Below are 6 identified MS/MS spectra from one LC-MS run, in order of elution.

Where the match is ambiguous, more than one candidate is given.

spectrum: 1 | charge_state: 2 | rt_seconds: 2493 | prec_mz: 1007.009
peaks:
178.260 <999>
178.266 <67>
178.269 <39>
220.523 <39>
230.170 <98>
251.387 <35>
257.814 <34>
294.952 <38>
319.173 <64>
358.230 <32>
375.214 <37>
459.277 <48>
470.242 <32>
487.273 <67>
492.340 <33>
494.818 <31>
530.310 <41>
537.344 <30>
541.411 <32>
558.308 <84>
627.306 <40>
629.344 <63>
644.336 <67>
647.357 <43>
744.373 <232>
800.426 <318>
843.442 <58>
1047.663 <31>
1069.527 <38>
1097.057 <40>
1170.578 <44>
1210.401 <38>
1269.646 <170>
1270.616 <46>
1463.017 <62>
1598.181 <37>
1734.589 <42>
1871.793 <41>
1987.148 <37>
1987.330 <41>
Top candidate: (tmt)-GAEAAN(deam)VTGPDGVPVEGSR
ID confidence: very high, 99%
Fragment annotation:
  230.170 intact tag
  319.173 y3
  358.230 b2
  459.277 a3
  487.273 b3
  530.310 a4
  558.308 b4
  627.306 y6-NH3
  629.344 b5
  644.336 y6
  744.373 b6
  800.426 y8
  843.442 b7
  1069.527 y11
  1170.578 y12
  1269.646 y13
  1270.616 b12

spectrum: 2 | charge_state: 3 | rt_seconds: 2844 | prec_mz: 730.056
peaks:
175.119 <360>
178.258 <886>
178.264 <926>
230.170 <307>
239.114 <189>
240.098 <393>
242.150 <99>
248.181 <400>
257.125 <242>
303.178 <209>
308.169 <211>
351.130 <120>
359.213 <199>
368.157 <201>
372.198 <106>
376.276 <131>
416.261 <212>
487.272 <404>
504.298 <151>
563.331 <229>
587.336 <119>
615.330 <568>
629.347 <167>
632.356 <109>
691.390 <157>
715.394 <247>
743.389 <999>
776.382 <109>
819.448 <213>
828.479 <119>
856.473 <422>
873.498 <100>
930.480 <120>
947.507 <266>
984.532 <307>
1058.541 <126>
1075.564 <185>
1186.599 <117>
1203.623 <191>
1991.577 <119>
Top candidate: (tmt)-EQQQLQQQQQQFLQR at M+1
ID confidence: very high, 99%
Fragment annotation:
  175.119 y1
  230.170 intact tag
  242.150 QL internal
  257.125 QQ internal
  303.178 y2
  359.213 b1
  416.261 y3
  487.272 b2
  563.331 y4
  587.336 a3
  615.330 b3
  691.390 y5
  715.394 a4
  743.389 b4
  819.448 y6
  828.479 a5
  856.473 b5
  930.480 y7-NH3
  947.507 y7
  984.532 b6
  1058.541 y8-NH3
  1075.564 y8
  1186.599 y9-NH3
  1203.623 y9

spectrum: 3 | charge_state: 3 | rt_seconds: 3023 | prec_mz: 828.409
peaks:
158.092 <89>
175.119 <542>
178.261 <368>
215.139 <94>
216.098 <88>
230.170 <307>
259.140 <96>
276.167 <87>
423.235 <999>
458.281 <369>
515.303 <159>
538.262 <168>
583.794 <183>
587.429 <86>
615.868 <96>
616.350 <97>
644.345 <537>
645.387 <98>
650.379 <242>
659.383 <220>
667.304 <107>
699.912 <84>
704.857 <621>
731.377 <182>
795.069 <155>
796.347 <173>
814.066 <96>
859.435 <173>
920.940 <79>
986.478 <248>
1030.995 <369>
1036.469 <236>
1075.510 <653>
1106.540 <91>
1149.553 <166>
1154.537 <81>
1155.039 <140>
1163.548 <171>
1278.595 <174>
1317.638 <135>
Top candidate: (tmt)-K(succ)GESQTDIEITREEDFTR
ID confidence: high, 90%
Fragment annotation:
  158.092 y1-NH3
  175.119 y1
  215.139 IT internal
  216.098 SQ internal
  230.170 intact tag
  259.140 y2-NH3
  276.167 y2
  423.235 y3
  458.281 b1
  515.303 b2
  538.262 y4
  583.794 y9++
  616.350 a3
  644.345 b3
  667.304 y5
  704.857 y11++
  731.377 b4
  796.347 y6
  859.435 b5
  1030.995 b15++
  1036.469 y8-NH3
  1075.510 b7
  1149.553 y9-NH3
  1278.595 y10-NH3
  1317.638 b9

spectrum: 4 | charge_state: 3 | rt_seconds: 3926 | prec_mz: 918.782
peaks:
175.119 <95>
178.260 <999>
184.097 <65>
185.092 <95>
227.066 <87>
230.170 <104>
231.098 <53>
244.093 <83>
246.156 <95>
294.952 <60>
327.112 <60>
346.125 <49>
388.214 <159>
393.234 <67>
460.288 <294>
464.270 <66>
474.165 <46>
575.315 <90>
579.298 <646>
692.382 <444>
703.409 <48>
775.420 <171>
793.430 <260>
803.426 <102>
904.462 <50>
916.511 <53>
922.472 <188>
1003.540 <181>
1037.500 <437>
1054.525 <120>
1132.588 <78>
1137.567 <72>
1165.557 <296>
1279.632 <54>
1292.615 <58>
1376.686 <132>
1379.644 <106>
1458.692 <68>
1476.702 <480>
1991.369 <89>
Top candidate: (tmt)-YADLTEDQLPSC(cam)ESLK(succ)DTIAR
ID confidence: high, 90%
Fragment annotation:
  175.119 y1
  185.092 PS internal
  230.170 intact tag
  231.098 TE internal
  244.093 DQ internal
  246.156 y2
  346.125 TED internal
  393.234 b1
  460.288 y4
  464.270 b2
  474.165 PSC(cam)E internal
  575.315 y5
  579.298 b3
  692.382 b4
  775.420 b5-H2O
  793.430 b5
  803.426 y6
  904.462 b6-H2O
  916.511 y7
  922.472 b6
  1003.540 y8
  1037.500 b7
  1132.588 y9
  1137.567 a8
  1165.557 b8
  1292.615 y10
  1379.644 y11
  1458.692 y12-H2O
  1476.702 y12

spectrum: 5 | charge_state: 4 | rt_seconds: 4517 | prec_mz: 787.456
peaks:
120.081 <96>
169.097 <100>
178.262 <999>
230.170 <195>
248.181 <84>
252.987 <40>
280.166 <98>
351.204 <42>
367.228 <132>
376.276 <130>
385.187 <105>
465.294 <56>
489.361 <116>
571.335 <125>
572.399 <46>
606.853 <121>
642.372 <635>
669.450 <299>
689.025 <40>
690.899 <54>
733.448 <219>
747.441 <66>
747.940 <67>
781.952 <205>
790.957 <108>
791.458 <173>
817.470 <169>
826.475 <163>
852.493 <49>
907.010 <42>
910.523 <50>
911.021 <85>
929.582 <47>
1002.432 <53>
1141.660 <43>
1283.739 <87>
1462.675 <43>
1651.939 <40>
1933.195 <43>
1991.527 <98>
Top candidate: (tmt)-VGK(tmt)GEPDAAPLSAPAFSLVFPM(ox)LK(tmt) at M+1
ID confidence: high, 90%
Not ruled out: (tmt)-VGK(tmt)GEPDAAPLSAPAFSLVFP(ox)MLK(tmt) at M+1, very low, 10%
Localization is not certain.
Fragment annotation for the leading candidate:
  120.081 F immonium
  169.097 AP internal
  230.170 intact tag
  367.228 y4++
  376.276 y1
  465.294 b5++
  489.361 y2
  571.335 b7++
  572.399 y3-CH4SO
  606.853 b8++
  642.372 b9++
  669.450 y4-CH4SO
  690.899 b10++
  733.448 y4
  747.441 b11++
  747.940 y11++
  781.952 b12-H2O++
  790.957 b12++
  791.458 b12++ iso1
  817.470 b13-H2O++
  826.475 b13++
  910.523 b15++
  911.021 b15++ iso1
  929.582 b5
  1141.660 b7
  1283.739 b9
  1651.939 b13

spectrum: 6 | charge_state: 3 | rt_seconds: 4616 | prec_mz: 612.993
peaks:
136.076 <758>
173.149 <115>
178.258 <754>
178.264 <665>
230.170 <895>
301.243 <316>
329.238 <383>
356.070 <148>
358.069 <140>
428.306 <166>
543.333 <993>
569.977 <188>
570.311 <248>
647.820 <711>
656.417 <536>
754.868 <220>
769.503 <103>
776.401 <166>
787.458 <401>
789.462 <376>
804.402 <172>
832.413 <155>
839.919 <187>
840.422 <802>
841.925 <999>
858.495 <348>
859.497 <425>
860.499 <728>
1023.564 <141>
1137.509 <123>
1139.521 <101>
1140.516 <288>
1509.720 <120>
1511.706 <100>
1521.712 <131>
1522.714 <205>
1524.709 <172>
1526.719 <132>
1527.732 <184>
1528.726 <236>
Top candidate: (tmt)-VVDLMAYMASK(tmt)E with a sodium ion in place of a proton (+21.982 Da) (unlocalised)
ID confidence: high, 90%
Fragment annotation:
  136.076 Y immonium
  230.170 intact tag
  301.243 a1
  329.238 b1
  428.306 b2
  543.333 b3
  647.820 y9++
  656.417 b4
  754.868 y11++
  787.458 b5
  858.495 b6

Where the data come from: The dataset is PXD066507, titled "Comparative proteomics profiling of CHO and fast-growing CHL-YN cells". Organism: Cricetulus griseus. Recorded for this sample: tmt channels: CHO-K1-IgG cells, CHL-YN-IgG cells, lung tissue (triplicates); fraction: 23. The protease here was trypsin. Fragment spectra were generated by HCD and measured on Orbitrap Fusion Lumos.